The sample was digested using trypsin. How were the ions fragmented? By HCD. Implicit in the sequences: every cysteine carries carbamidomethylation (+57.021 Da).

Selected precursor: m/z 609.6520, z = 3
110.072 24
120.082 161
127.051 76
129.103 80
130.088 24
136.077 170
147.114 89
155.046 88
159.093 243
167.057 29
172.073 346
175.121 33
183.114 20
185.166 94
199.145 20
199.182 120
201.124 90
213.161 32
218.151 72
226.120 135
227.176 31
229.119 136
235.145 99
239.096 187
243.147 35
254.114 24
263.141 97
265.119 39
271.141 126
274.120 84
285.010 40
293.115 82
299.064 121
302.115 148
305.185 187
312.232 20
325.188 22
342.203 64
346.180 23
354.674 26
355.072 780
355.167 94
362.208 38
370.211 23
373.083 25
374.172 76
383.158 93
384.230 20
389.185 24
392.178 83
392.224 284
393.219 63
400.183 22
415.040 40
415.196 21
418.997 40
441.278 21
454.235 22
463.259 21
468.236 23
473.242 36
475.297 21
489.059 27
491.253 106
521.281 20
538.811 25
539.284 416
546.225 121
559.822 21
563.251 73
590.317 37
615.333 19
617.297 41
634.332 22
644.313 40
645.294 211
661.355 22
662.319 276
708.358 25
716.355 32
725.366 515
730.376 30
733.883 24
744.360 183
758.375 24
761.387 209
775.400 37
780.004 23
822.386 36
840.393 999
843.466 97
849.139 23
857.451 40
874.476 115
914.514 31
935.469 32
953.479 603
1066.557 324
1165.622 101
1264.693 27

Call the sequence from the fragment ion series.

Charge 3+ and m/z 609.6520 put the neutral mass of the precursor at 1825.934 Da.

The y ions, taken from the C-terminus, build up from water plus a proton (19.018):
y1 147.114: +128.096 = K
y2 218.151: +71.037 = A
y3 305.185: +87.034 = S
y5 539.284: +234.099 = possibly A + Y, or F + S, or H + P (order not shown)
y6 725.366: +186.082 = W
y7 840.393: +115.027 = D
y8 953.479: +113.086 = L/I
y9 1066.557: +113.078 = L/I
y10 1165.622: +99.065 = V
y11 1264.693: +99.071 = V
Whole peptide (MH+) minus the last y ion: 562.25 = a gap, left open

b ladder as read from the N-terminus, with a proton (1.007) as the base:
b2 172.073: +171.066 = possibly G + N (order not shown)
b3 271.141: +99.068 = V
b4 400.183: +129.042 = E
b5 563.251: +163.068 = Y
b6 662.319: +99.068 = V
b7 761.387: +99.068 = V
b8 874.476: +113.089 = L/I

That gives [171.066 Da]VEYVVLLDW[234.099 Da]SAK; these steps do not settle the rest. Any L could be I.

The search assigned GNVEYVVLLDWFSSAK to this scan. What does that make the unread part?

- GN: calculated 171.064, observed 171.066
- FS: calculated 234.100, observed 234.099
Total: 1825.925 Da calculated, 1825.934 Da from the precursor.

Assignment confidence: confident
Interpreted peaks:
147.114  y1 +K
218.151  y2 +A
305.185  y3 +S
539.284  y5 +FS
725.366  y6 +W
840.393  y7 +D
953.479  y8 +L
1066.557  y9 +L
1165.622  y10 +V
1264.693  y11 +V
172.073  b2 +GN
271.141  b3 +V
400.183  b4 +E
563.251  b5 +Y
662.319  b6 +V
761.387  b7 +V
874.476  b8 +L
129.103  y1-H2O
130.088  y1-NH3
201.124  y2-NH3
521.281  y5-H2O
354.674  y6-NH3++
822.386  y7-H2O
935.469  y8-H2O
468.236  y8-H2O++
155.046  b2-NH3
254.114  b3-NH3
383.158  b4-NH3
546.225  b5-NH3
644.313  b6-H2O
645.294  b6-NH3
744.360  b7-NH3
857.451  b8-NH3
243.147  a3
185.166  internal-VL-CO
199.145  internal-VV
199.182  internal-LL-CO
213.161  internal-VL
227.176  internal-LL
229.119  internal-VE
235.145  internal-YV-CO
263.141  internal-YV
265.119  internal-EY-CO
274.120  internal-DW-CO
293.115  internal-EY
302.115  internal-DW
312.232  internal-VVL
342.203  internal-LLD
362.208  internal-YVV
475.297  internal-YVVL
491.253  internal-VEYV
120.082  F immonium
136.077  Y immonium
159.093  W immonium